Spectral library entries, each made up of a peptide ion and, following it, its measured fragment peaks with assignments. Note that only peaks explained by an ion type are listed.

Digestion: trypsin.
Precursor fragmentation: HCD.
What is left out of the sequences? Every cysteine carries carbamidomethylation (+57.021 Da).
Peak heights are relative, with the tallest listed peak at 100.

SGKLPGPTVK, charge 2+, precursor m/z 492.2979
129.10, 70% [y1-H2O]
130.09, 7% [y1-NH3]
145.06, 3% [b2]
147.11, 12% [y1]
173.13, 8% [internal-TV-CO]
186.12, 11% [internal-GK]
201.12, 3% [internal-TV]
242.19, 1% [internal-KL]
246.18, 4% [y2]
255.15, 1% [b3-H2O]
273.16, 18% [b3]
299.21, 1% [internal-GKL]
353.18, 1% [internal-PGPT]
358.24, 5% [a4]
368.23, 17% [b4-H2O]
386.24, 46% [b4]
420.27, 3% [y8++]
444.28, 5% [y4]
452.25, 7% [internal-PGPTV]
501.31, 7% [y5]
580.34, 5% [y6-H2O]
598.36, 100% [y6]
693.43, 4% [y7-H2O]
711.44, 24% [y7]
720.40, 1% [b8-H2O]
738.42, 3% [b8]
Confidence: secure

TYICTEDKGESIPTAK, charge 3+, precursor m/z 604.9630
129.10, 26% [y1-H2O]
130.09, 7% [y1-NH3]
136.08, 26% [imm Y]
147.11, 17% [y1]
201.12, 5% [y2-NH3]
217.08, 5% [internal-ES]
218.15, 10% [y2]
237.12, 100% [a2]
265.12, 34% [b2]
274.12, 6% [internal-IC]
398.24, 6% [y4-H2O]
416.25, 37% [y4]
616.37, 4% [y6]
638.33, 13% [y12++]
709.33, 7% [y13-H2O++]
718.34, 42% [y13++]
765.87, 5% [y14-H2O++]
774.88, 54% [y14++]
802.43, 11% [y8]
1045.54, 4% [y10]
1275.63, 6% [y12]
Confidence: secure

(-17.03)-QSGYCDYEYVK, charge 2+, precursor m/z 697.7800
129.10, 11% [y1-H2O]
130.09, 16% [y1-NH3]
133.04, 13% [imm C(cam)]
136.08, 100% [imm Y]
147.11, 32% [y1]
181.06, 6% [b2-H2O]
193.10, 21% [internal-GY-CO]
199.07, 3% [b2]
221.09, 2% [internal-GY]
246.18, 14% [y2]
251.10, 2% [internal-DY-CO]
276.06, 8% [internal-CD]
279.10, 4% [internal-DY]
293.11, 7% [internal-YE]
391.16, 31% [a4]
408.14, 9% [internal-DYE]
409.24, 17% [y3]
419.16, 17% [b4]
439.13, 7% [internal-YCD]
456.17, 5% [internal-YEY]
488.71, 4% [y7++]
520.28, 3% [y4-H2O]
538.29, 10% [y4]
568.17, 8% [internal-CDYE]
571.20, 5% [internal-DYEY]
579.19, 4% [b5]
694.22, 7% [b6]
701.35, 19% [y5]
816.38, 29% [y6]
857.28, 2% [b7]
959.37, 3% [y7-NH3]
976.41, 38% [y7]
Confidence: secure

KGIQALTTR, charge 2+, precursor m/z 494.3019
143.12, 3% [internal-GI-CO]
168.11, 2% [b2-H2O]
169.10, 4% [b2-NH3]
171.11, 2% [internal-GI]
175.12, 15% [y1]
186.12, 10% [b2]
200.10, 2% [internal-QA]
271.21, 3% [a3]
276.17, 3% [y2]
281.20, 4% [b3-H2O]
299.21, 9% [b3]
377.22, 8% [y3]
410.24, 3% [b4-NH3]
485.79, 26% [precursor-NH3++]
490.30, 14% [y4]
561.34, 31% [y5]
671.38, 3% [y6-H2O]
672.36, 3% [y6-NH3]
689.39, 49% [y6]
802.49, 20% [y7]
842.47, 3% [y8-NH3]
859.50, 100% [y8]
Confidence: secure

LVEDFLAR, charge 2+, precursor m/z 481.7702
120.08, 17% [imm F]
158.09, 2% [y1-NH3]
175.12, 16% [y1]
185.16, 76% [a2]
201.12, 8% [internal-VE-CO]
213.16, 21% [b2]
229.12, 5% [internal-VE]
246.15, 6% [y2]
359.24, 6% [y3]
392.14, 4% [internal-EDF]
506.31, 26% [y4]
621.34, 22% [y5]
732.36, 8% [y6-H2O]
750.38, 100% [y6]
849.44, 19% [y7]
Confidence: secure